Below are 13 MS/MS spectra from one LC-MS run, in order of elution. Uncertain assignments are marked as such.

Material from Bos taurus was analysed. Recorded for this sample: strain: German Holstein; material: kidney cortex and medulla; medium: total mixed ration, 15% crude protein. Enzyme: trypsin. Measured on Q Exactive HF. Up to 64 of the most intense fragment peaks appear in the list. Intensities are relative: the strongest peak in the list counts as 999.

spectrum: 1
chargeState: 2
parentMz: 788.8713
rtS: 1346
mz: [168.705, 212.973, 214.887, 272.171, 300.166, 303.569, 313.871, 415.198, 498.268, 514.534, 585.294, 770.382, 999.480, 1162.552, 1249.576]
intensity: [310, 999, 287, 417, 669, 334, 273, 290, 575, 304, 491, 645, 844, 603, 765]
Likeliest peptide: GGGGVSYTQGQSPEPR
Probability correct: 90%
Not ruled out: none
Matched intensity: 59% | Cleavages seen: 7 of 15 | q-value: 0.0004 | Precursor neutral mass: 1575.728 Da | Cleavage: one end was not made by the enzyme
What each peak is: 272.17 [y2], 415.20 [b6], 498.27 [y4], 585.29 [y5], 770.38 [y7], 999.48 [y9], 1162.55 [y10], 1249.58 [y11]

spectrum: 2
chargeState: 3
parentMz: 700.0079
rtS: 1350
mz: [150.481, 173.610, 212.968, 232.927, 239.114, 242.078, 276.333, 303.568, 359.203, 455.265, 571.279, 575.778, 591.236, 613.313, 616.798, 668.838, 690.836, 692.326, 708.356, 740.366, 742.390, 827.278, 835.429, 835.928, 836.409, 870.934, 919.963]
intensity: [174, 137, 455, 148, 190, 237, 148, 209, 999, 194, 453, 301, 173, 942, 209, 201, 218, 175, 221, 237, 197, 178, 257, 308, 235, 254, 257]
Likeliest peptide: GSDPAGETSEKEPLKPDPSR as its M+1 isotope
Probability correct: 90%
Not ruled out: none
Matched intensity: 50% | Cleavages seen: 7 of 19 | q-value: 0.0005 | Precursor neutral mass: 2097.002 Da (M+1 peak)
What each peak is: 242.08 [b3-H2O], 359.20 [y3], 455.27 [y8²⁺], 571.28 [y5], 613.31 [y17³⁺], 742.39 [y13²⁺], 835.43 [y15²⁺], 835.93 [y15²⁺ iso1], 870.93 [y16²⁺]

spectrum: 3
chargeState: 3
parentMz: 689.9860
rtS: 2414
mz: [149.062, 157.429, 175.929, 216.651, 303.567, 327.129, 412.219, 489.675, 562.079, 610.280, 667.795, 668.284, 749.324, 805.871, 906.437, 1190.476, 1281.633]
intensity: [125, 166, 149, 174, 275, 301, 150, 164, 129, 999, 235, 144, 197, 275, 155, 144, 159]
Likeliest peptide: ETNLLYDPDESASSN[Deamidated]KQR
Probability correct: 35%
Not ruled out: ETNLLYDPDESASSNKQ[Deamidated]R [20%]
Same sequence; the site is what is uncertain.
Precursor neutral mass: 2066.936 Da
What each peak is (best match): 327.13 [b3-H2O], 610.28 [y11²⁺], 667.80 [y12²⁺], 749.32 [y13²⁺], 805.87 [y14²⁺]

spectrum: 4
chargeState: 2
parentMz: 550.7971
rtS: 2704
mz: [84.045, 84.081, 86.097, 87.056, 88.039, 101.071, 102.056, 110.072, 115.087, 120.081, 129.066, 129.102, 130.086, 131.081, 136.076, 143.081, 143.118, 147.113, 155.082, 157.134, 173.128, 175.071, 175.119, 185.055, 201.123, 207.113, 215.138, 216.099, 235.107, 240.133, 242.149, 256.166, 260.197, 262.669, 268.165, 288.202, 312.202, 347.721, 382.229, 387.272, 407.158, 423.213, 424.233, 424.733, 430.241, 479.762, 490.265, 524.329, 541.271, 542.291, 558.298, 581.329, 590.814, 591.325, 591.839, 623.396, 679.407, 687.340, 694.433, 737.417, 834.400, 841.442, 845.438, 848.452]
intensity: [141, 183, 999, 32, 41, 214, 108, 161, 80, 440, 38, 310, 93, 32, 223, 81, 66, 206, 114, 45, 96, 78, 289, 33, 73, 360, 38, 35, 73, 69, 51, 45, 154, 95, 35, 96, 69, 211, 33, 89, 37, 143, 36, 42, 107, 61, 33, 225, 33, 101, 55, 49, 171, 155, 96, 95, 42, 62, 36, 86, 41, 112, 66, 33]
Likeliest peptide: AALC[Trioxidation]AVHVIR
Probability correct: 90%
Not ruled out: none
Matched intensity: 38% | Cleavages seen: 8 of 9 | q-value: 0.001 | Precursor neutral mass: 1099.580 Da
What each peak is: 86.10 [imm(L/I)], 110.07 [imm(H)], 115.09 [a2], 143.08 [b2], 175.12 [y1], 256.17 [b3], 288.20 [y2], 312.20 [y5²⁺], 347.72 [y6²⁺], 387.27 [y3], 407.16 [b4], 423.21 [y7²⁺], 479.76 [y8²⁺], 524.33 [y4], 542.29 [precursor-NH3²⁺], 623.40 [y5], 694.43 [y6], 845.44 [y7]

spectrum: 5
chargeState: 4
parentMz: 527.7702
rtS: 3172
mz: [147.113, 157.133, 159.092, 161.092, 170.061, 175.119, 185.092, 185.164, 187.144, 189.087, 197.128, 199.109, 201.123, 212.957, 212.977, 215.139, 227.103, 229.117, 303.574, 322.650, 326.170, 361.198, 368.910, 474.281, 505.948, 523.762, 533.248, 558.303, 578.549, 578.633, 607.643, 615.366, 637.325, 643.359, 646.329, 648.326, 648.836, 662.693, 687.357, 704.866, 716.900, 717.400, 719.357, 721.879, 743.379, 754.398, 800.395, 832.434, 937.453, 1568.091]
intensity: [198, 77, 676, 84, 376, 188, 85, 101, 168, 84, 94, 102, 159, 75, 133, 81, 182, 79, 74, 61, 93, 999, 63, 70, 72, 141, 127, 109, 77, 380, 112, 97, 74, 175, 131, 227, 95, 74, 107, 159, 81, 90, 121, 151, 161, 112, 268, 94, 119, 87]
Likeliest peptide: WTSPQ[Deamidated]VIKETHGPLGDWR
Probability correct: 55%
Not ruled out: WTSPQVIKETHGPLGDWR as its M+1 isotope [35%]
The 1 Da shift has two readings: isotope or deamidation.
Precursor neutral mass: 2107.052 Da
What each peak is (best match): 159.09 [imm(W)], 161.09 [internal-TS-CO], 175.12 [y1], 185.09 [internal-SP], 189.09 [internal-TS], 199.11 [internal-PQ[Deamidated]-CO], 201.12 [internal-Q[Deamidated]V-CO], 227.10 [internal-PQ[Deamidated]], 229.12 [internal-Q[Deamidated]V], 326.17 [internal-PQ[Deamidated]V], 361.20 [y2], 533.25 [y4], 578.63 [y15³⁺], 607.64 [y16³⁺], 646.33 [y5], 648.33 [y11²⁺], 704.87 [y12²⁺], 743.38 [y6], 754.40 [y13²⁺], 800.40 [y7], 937.45 [y8]

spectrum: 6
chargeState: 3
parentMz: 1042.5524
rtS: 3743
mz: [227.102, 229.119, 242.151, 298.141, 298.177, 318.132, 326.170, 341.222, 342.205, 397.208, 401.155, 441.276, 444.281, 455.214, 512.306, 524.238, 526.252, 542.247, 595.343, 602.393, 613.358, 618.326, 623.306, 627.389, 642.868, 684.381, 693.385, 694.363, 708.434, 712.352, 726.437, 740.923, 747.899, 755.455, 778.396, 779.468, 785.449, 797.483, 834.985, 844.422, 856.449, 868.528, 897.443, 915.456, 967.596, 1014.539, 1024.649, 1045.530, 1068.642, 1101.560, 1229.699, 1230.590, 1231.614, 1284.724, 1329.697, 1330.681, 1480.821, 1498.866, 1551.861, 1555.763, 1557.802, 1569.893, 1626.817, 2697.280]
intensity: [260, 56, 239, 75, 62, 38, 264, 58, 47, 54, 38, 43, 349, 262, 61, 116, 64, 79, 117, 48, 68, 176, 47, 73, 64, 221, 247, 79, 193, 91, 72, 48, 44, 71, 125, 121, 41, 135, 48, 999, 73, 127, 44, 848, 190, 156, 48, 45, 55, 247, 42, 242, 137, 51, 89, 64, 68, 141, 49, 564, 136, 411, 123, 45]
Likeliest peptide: LQVSGAKAIVTTDTLAPEVESVAPEC[Propionamide]PSLK as its M+1 isotope
Probability correct: 99%
Not ruled out: none
Matched intensity: 77% | Cleavages seen: 18 of 29 | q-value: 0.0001 | Precursor neutral mass: 3124.635 Da (M+1 peak)
What each peak is: 227.10 [internal-PE], 229.12 [internal-EV], 242.15 [b2], 298.14 [internal-APE], 298.18 [internal-PSL], 318.13 [internal-TTD], 326.17 [internal-PEV], 341.22 [b3], 397.21 [internal-APEV], 444.28 [y4], 455.21 [internal-PEVE], 542.25 [internal-PEVES], 618.33 [y5], 642.87 [b13²⁺], 684.38 [b14-H2O²⁺], 693.39 [b14²⁺], 740.92 [b15-H2O²⁺], 755.46 [b8], 778.40 [y14²⁺], 785.45 [b16²⁺], 844.42 [y7], 868.53 [b9], 897.44 [y8-H2O], 915.46 [y8], 967.60 [b10], 1014.54 [y9], 1068.64 [b11], 1101.56 [y10], 1230.59 [y11], 1284.72 [b13], 1329.70 [y12], 1480.82 [b15-H2O], 1498.87 [b15], 1551.86 [b16-H2O], 1555.76 [y14], 1569.89 [b16], 1626.82 [y15]

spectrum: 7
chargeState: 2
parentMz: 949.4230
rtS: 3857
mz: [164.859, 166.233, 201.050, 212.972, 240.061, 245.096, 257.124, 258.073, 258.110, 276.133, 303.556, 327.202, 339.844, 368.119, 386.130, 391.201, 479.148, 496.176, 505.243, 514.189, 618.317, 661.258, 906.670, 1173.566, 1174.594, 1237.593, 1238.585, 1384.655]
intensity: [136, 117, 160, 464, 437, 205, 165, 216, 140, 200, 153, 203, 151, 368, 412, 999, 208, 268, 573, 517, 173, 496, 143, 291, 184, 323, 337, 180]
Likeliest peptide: [Formyl]-DGGQQFSGEFQALNPM[Oxidation]K
Probability correct: 85%
Not ruled out: none
Matched intensity: 74% | Cleavages seen: 7 of 16 | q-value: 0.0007 | Precursor neutral mass: 1896.831 Da
What each peak is: 201.05 [b2], 240.06 [b3-H2O], 245.10 [internal-PM[Oxidation]], 257.12 [internal-QQ], 258.07 [b3], 276.13 [internal-QF], 327.20 [y3-CH4SO], 368.12 [b4-H2O], 386.13 [b4], 391.20 [y3], 496.18 [b5-H2O], 505.24 [y4], 514.19 [b5], 661.26 [b6], 1237.59 [y11], 1238.59 [y11 iso1], 1384.66 [y12]

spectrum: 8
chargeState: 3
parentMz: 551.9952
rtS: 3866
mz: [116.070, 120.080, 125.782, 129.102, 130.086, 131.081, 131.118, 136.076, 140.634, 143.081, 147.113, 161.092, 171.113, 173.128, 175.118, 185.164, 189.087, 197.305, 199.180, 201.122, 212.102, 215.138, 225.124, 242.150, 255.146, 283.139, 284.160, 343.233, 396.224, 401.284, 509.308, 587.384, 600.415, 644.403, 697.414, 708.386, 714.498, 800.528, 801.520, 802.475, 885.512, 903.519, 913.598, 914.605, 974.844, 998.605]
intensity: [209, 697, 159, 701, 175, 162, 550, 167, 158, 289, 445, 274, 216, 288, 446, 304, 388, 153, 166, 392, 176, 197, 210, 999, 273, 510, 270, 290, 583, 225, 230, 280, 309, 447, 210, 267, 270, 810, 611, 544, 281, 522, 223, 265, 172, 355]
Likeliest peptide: LQPGGALLTGTGSVLLR as its M+1 isotope
Probability correct: 99%
Not ruled out: none
Matched intensity: 38% | Cleavages seen: 8 of 16 | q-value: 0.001 | Precursor neutral mass: 1652.964 Da (M+1 peak)
What each peak is: 175.12 [y1], 212.10 [internal-PGG], 225.12 [b2-NH3], 242.15 [b2], 283.14 [internal-QPG], 396.22 [b4], 401.28 [y3], 509.31 [internal-PGGALL], 587.38 [y5], 644.40 [y6], 697.41 [y15-H2O²⁺], 802.48 [y8], 885.51 [y9-H2O], 903.52 [y9], 998.61 [y10-H2O]

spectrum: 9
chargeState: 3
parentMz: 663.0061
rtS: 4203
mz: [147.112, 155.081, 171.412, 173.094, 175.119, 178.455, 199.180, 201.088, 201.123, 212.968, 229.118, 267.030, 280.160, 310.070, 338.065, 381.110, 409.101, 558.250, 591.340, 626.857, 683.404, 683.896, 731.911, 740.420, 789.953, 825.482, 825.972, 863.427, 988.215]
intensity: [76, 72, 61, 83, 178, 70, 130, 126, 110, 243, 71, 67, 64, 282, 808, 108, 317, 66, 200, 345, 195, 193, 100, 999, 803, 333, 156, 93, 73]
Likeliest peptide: C[Trioxidation]DAAVNLAGENILNPLRR
Probability correct: 40%
Not ruled out: none
Precursor neutral mass: 1985.996 Da
What each peak is: 175.12 [y1], 267.03 [b2], 310.07 [a3], 338.07 [b3], 381.11 [a4], 409.10 [b4], 591.34 [y10²⁺], 626.86 [y11²⁺], 683.40 [y12²⁺], 731.91 [y13-NH3²⁺], 740.42 [y13²⁺], 789.95 [y14²⁺], 825.48 [y15²⁺]

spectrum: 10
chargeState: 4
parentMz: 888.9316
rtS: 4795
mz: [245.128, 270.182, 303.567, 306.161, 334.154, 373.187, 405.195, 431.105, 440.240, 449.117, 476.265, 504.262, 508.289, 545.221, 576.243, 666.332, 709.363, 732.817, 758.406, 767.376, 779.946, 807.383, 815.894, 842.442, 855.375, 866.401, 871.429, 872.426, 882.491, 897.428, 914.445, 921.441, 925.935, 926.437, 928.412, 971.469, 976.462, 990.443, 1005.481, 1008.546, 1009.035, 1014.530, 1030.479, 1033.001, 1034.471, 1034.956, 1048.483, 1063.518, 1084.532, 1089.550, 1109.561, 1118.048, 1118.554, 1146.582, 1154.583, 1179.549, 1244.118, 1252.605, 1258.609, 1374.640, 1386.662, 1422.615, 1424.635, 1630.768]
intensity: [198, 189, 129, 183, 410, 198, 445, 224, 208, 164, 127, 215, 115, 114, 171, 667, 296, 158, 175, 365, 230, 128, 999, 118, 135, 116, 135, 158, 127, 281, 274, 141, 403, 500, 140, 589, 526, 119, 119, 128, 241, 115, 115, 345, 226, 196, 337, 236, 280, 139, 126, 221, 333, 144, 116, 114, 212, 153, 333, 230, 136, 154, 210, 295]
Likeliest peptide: FWAVTAENEPTAGLLTGYPFQC[Propionamide]LGFTPEHQR as its M+1 isotope
Probability correct: 99%
Not ruled out: none
Matched intensity: 64% | Cleavages seen: 18 of 30 | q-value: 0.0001 | Precursor neutral mass: 3551.697 Da (M+1 peak)
What each peak is: 245.13 [internal-PF], 306.16 [a2], 334.15 [b2], 373.19 [internal-PFQ], 405.20 [b3], 440.24 [y3], 476.27 [a4], 504.26 [b4], 666.33 [y5], 767.38 [y6], 807.38 [y13-NH3²⁺], 815.89 [y13²⁺], 897.43 [y14²⁺], 914.45 [y7], 925.94 [y15²⁺], 926.44 [y15²⁺ iso1], 971.47 [y8], 976.46 [y16²⁺], 1030.48 [b9-H2O], 1033.00 [y17²⁺], 1048.48 [b9], 1089.55 [y18²⁺], 1109.56 [y19-NH3²⁺], 1118.05 [y19²⁺], 1118.55 [y19²⁺ iso1], 1244.12 [y22-NH3²⁺], 1252.61 [y22²⁺], 1258.61 [y10], 1374.64 [b13], 1386.66 [y11], 1630.77 [y13]

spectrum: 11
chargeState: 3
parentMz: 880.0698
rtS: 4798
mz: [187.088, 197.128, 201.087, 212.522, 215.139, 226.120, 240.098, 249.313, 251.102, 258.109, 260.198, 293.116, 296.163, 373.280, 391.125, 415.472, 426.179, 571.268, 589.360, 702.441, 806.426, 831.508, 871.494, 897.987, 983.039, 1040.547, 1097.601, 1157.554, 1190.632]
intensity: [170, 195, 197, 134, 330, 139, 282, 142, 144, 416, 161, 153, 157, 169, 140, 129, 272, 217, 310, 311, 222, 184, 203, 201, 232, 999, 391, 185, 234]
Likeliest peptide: ELAEQYENEM[Oxidation]FDYEQLSELLK as its M+1 isotope
Probability correct: 90%
Not ruled out: none
Matched intensity: 24% | Cleavages seen: 5 of 20 | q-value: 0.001 | Precursor neutral mass: 2637.188 Da (M+1 peak)
What each peak is: 215.14 [a2], 260.20 [y2], 296.16 [b3-H2O], 373.28 [y3], 571.27 [b5], 589.36 [y5], 702.44 [y6]

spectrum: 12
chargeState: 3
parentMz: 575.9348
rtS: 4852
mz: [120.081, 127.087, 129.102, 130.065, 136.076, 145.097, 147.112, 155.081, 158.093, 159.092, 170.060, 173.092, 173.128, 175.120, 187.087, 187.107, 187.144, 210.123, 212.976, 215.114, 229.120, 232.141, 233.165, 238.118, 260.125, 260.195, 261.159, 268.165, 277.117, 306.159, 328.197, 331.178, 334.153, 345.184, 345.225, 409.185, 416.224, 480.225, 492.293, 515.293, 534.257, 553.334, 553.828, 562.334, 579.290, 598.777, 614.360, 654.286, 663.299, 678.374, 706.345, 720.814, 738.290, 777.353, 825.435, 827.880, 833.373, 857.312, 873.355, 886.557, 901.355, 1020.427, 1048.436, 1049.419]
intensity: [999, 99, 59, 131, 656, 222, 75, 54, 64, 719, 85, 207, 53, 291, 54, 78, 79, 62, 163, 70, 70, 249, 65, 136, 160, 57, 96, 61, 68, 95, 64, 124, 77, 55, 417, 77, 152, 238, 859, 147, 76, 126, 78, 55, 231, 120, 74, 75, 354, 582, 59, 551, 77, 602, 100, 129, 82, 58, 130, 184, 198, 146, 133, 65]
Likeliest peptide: ATIDEEGYFWFLGR, carrying a sodium ion in place of a proton (+21.982 Da) at an undetermined site
Probability correct: 90%
Not ruled out: none
Precursor neutral mass: 1724.783 Da
What each peak is: 120.08 [imm(F)], 136.08 [imm(Y)], 145.10 [a2], 155.08 [b2-H2O], 158.09 [y1-NH3], 159.09 [imm(W)], 173.09 [b2], 175.12 [y1], 215.11 [y2-NH3], 229.12 [internal-ID], 232.14 [y2], 233.17 [internal-FL-CO], 261.16 [internal-FL], 268.17 [b3-H2O], 306.16 [internal-FW-CO], 328.20 [y3-NH3], 331.18 [y5-NH3²⁺], 334.15 [internal-FW], 345.23 [y3], 492.29 [y4], 598.78 [y9²⁺], 654.29 [y10-H2O²⁺], 663.30 [y10²⁺], 678.37 [y5], 720.81 [y11²⁺], 738.29 [b7], 777.35 [y12²⁺], 825.44 [y6], 827.88 [y13²⁺], 873.36 [a8], 901.36 [b8], 1020.43 [a9], 1048.44 [b9]

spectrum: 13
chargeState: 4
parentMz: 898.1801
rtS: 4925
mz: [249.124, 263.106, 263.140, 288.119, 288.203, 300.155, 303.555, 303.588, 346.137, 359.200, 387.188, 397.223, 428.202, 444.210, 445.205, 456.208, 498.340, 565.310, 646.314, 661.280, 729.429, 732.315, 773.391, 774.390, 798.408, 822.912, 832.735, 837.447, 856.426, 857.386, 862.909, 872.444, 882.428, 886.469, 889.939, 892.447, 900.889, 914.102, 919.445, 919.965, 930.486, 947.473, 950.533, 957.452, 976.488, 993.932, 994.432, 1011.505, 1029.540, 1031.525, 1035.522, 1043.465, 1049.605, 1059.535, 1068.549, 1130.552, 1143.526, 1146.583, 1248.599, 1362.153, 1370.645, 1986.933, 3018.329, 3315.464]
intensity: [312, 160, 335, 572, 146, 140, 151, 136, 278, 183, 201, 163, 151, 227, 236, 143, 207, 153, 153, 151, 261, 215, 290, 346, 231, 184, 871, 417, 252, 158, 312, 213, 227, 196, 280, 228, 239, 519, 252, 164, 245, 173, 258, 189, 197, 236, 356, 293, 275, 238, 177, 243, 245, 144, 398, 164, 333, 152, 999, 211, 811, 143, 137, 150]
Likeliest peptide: EFSVTDAVPFPISLVWSHDSEDAEGVHEVFSR as its M+1 isotope
Probability correct: 90%
Not ruled out: none
Matched intensity: 48% | Cleavages seen: 11 of 31 | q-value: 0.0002 | Precursor neutral mass: 3588.691 Da (M+1 peak)
What each peak is: 249.12 [a2], 288.12 [internal-TDA], 346.14 [b3-H2O], 387.19 [internal-VTDA], 445.21 [b4-H2O], 661.28 [b6-H2O], 732.32 [b7-H2O], 774.39 [y6], 832.74 [y22³⁺], 856.43 [y7-NH3], 857.39 [y15²⁺], 900.89 [y16²⁺], 914.10 [y24³⁺], 930.49 [y8], 993.93 [y17²⁺], 994.43 [y17²⁺ iso1], 1043.47 [y18²⁺], 1059.54 [y9], 1130.55 [y10], 1143.53 [y20²⁺], 1248.60 [y22²⁺], 1362.15 [y24-NH3²⁺], 1370.65 [y24²⁺]